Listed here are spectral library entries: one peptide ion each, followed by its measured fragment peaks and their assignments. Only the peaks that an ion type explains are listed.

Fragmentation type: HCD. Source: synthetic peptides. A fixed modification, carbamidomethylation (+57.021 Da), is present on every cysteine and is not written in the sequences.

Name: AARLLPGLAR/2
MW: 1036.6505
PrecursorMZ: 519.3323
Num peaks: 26
112.087 7 immonium R-17
115.087 13 a2
143.082 12 b2
158.092 11 y1-17
175.119 60 y1
229.130 18 y2-17
282.156 28 b3-17
299.182 25 b3
395.240 26 b4-17
396.758 8 b8^2+
412.266 6 b4
439.781 13 y8-17^2+
448.296 9 y8^2+
496.284 13 y5-17
508.323 9 b5-17
510.330 18 p-18^2+
513.315 100 y5
525.350 29 b5
626.399 30 y6
679.425 26 b7
739.483 46 y7
764.517 14 a8
792.510 32 b8
835.551 29 a9
863.547 33 b9
878.559 10 y8-17
Probability correct: 0.99

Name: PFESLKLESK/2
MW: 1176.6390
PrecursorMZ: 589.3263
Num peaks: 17
120.081 37 immonium F
129.102 100 y1-18
130.087 21 y1-17
147.113 37 y1
217.134 70 a2
234.145 33 y2
245.128 36 b2
374.174 16 b3
476.268 14 y4
540.805 18 y9^2+
580.321 19 p-18^2+
604.370 16 y5
804.485 33 y7
915.514 11 y8-18
933.525 61 y8
944.510 10 b8
1080.592 34 y9
Probability correct: 0.99

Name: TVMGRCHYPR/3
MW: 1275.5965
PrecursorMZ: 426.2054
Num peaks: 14
110.071 9 immonium H
112.086 4 immonium R-17
133.042 6 immonium C(cam)
136.076 8 immonium Y
173.128 57 a2
175.119 19 y1
201.122 12 b2
255.145 5 y2-17
272.172 8 y2
435.234 6 y3
473.227 16 y7^2+
530.236 10 y8-17^2+
538.747 100 y8^2+
588.278 13 y9^2+
Probability correct: 0.99

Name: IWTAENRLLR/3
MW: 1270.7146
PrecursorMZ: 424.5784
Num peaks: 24
145.097 6 internal TA-28
158.094 2 y1-17
159.092 16 immonium W
173.092 4 internal TA
175.119 17 y1
272.176 12 a2
288.203 2 y2
300.171 4 b2
327.706 2 y5-17^2+
336.219 17 y5^2+
400.741 2 y6^2+
401.290 3 y3
436.259 10 y7^2+
477.778 3 y8-18^2+
478.273 5 y8-17^2+
486.783 100 y8^2+
570.818 11 y9-18^2+
579.823 70 y9^2+
654.405 4 y5-17
783.447 6 y6-17
854.487 5 y7-17
955.533 2 y8-17
956.532 3 a8
984.528 2 b8
Probability correct: 0.99